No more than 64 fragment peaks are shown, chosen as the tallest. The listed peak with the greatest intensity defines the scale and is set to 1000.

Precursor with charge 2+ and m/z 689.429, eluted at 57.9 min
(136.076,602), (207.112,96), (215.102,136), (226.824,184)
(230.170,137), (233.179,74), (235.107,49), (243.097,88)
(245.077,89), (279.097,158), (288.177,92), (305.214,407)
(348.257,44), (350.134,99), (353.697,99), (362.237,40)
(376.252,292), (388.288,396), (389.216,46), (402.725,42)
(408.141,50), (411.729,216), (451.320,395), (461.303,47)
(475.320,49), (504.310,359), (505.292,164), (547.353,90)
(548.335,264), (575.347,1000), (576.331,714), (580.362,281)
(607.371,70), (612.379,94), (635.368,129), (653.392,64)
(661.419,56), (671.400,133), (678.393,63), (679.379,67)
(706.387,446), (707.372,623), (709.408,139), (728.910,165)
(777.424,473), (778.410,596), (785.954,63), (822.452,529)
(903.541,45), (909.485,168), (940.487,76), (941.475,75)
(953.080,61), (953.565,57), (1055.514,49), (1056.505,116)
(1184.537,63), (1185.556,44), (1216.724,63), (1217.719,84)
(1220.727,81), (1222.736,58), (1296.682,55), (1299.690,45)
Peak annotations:
  305.214 tag ion
  451.320 y1
  612.379 b3
  653.392 y3
  475.320 b2
  903.541 y5
  362.237 b1
Matches:
- (+304.21)-GIHLAMK(+304.21)	very likely
Calculated monoisotopic mass: 1376.8459 Da; Share of listed intensity explained: 9%; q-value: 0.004; Source protein: Electron transfer flavoprotein-ubiquinone oxidoreductase (etf-QO, Q6MPB3); Protein positions: 356-362; Species: Bdellovibrio bacteriovorus; Residues whose order the peaks leave open: A5-M6

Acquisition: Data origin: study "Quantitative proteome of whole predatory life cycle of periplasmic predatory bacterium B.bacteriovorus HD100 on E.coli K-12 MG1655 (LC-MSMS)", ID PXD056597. Sample species: Bdellovibrio bacteriovorus HD100. The sample: strain: HD100 and K-12 MG1655; material: cell pellet; genotype: wild type; medium: Ca/HEPES buffer. Digest: trypsin. Instrument used: Orbitrap Fusion Lumos.